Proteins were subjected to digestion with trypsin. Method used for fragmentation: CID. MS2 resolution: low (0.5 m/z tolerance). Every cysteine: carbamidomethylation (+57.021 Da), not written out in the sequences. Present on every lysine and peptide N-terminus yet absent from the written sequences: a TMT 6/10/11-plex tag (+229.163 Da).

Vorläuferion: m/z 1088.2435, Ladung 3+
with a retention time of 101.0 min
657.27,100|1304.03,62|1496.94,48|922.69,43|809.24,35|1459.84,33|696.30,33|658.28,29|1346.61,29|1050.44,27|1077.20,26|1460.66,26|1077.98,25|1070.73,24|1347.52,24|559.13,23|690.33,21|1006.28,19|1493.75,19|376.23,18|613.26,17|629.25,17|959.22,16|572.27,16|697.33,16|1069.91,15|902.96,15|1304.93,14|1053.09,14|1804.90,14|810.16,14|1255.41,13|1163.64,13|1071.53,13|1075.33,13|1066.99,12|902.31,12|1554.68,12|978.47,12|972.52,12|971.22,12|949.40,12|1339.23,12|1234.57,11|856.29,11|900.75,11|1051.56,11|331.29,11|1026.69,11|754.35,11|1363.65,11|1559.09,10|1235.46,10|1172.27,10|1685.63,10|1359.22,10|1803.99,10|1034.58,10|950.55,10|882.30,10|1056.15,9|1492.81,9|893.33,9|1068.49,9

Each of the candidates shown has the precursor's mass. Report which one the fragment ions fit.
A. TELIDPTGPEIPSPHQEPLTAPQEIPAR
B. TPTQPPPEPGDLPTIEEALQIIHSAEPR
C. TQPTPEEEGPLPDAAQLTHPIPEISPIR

B
Series b and y, matched ions: 7 for A, 20 for B and 6 for C.

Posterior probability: 99%
Peaks accounted for: 331.29 -> b1 | 559.13 -> y5 | 657.27 -> b4 | 658.28 -> b4 iso1 | 696.30 -> y6 | 697.33 -> y6 iso1 | 754.35 -> b5 | 809.24 -> y7 | 810.16 -> y7 iso1 | 902.96 -> y16++ | 922.69 -> y8 | 959.22 -> y17++ | 978.47 -> y27+++ | 1050.44 -> y9 or b18++ | 1163.64 -> y10 | 1234.57 -> y11 | 1235.46 -> y11 iso1 | 1255.41 -> y23++ | 1304.03 -> y24++ | 1346.61 -> b11 | 1347.52 -> b11 iso1 | 1363.65 -> y12 | 1459.84 -> b12 | 1460.66 -> b12 iso1 | 1492.81 -> y13 | 1803.99 -> y16